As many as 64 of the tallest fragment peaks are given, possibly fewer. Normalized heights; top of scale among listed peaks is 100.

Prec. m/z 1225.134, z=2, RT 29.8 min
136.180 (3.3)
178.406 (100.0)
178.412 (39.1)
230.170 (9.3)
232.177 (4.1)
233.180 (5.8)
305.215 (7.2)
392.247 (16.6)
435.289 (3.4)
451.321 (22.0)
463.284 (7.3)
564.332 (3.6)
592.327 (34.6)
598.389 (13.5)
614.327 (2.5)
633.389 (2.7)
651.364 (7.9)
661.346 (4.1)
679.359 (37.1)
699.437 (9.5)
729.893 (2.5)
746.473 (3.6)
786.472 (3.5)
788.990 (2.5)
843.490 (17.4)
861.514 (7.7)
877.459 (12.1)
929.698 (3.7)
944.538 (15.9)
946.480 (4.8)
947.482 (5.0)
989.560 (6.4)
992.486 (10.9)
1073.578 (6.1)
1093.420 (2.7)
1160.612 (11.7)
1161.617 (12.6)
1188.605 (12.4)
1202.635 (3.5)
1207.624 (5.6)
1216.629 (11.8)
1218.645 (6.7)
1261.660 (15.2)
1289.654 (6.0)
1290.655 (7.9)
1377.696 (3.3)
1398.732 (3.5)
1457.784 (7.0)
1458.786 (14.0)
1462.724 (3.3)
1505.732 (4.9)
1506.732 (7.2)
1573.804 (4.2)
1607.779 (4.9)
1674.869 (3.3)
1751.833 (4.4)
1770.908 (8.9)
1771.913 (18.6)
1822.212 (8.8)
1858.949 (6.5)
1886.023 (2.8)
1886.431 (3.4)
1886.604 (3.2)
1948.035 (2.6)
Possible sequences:
#1 [TMTpro]-SAESPTS[Formyl]PVTSETGSTFK[TMTpro] | 0.85
Molecular formula: C93[13C]14H171N21[15N]4O39; Matched intensity: 55%; Cleavages seen: 15 of 17; Source protein: A-kinase anchor protein 12 (AKAP12, Q02952); Residues: 280-297; Species: Homo sapiens; Residues whose order the peaks leave open: P5-T6, P8-V9
Peak assignments: 451.32 is y1 | 598.39 is y2 | 699.44 is y3 | 786.47 is y4 | 843.49 is y5 | 944.54 is y6 | 1073.58 is y7 | 1160.61 is y8 | 1261.66 is y9 | 1457.78 is y11 | 1770.91 is y14 | 392.25 is b1 | 463.28 is b2 | 592.33 is b3 | 679.36 is b4 | 877.46 is b6 | 992.49 is b7 | 1188.61 is b9 | 1289.65 is b10 | 1505.73 is b12 | 661.35 is b4-18 | 435.29 is a2 | 564.33 is a3 | 651.36 is a4 | 1216.63 is prec-17^2+ | 305.22 is cleaved tag | 1161.62 is y8 13C | 1290.66 is b10 13C | 1506.73 is b12 13C | 1771.91 is y14 13C

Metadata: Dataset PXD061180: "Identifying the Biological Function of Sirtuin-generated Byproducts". Source species: Homo sapiens. Experimental condition: strain: HCT116; material: cell lysate; extract: soluble fraction after 48-58 °C heat gradient; multiplexed treatments: water control, O-acetyl-ADP-ribose, ADP-ribose, nicotinamide, NAD, AMP (1 mM each). Proteins were subjected to digestion with trypsin. MS/MS on Orbitrap Fusion Lumos, fragmentation by HCD.